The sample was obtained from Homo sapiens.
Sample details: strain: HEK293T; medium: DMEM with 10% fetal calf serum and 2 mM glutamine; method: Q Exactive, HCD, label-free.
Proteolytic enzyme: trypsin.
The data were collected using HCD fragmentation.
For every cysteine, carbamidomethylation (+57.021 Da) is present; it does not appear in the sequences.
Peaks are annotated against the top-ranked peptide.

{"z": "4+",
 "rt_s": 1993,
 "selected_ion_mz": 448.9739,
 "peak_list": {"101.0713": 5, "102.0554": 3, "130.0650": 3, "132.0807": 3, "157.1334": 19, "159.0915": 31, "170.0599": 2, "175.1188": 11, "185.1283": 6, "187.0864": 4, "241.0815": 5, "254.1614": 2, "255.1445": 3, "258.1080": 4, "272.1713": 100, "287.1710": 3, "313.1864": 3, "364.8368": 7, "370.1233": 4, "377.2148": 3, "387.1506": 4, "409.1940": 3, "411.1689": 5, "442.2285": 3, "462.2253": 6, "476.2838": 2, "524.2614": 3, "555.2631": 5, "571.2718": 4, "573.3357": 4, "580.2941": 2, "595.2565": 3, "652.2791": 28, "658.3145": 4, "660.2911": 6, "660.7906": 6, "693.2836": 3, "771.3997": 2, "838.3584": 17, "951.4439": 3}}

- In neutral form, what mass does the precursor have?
  Result 1791.866 Da; calc: (m/z − 1.00728) × 4.

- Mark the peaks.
  y(1) = 175.12 | y(2) = 272.17 | y(8)(2+) = 462.23 | y(9)(2+) = 555.26 | b(2) = 185.13 | b(3) = 313.19 | b(4) = 442.23 | b(5) = 571.27 | y(2)-18 = 254.16 | y(2)-17 = 255.14 | a(2) = 157.13 | internal QE = 258.11 | internal QEE = 387.15 | internal HRD = 409.19 | imm Q = 101.07 | imm E = 102.06 | imm W = 159.09

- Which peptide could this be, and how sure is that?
  ALQEELWGGEHRDPR
How sure: 0.99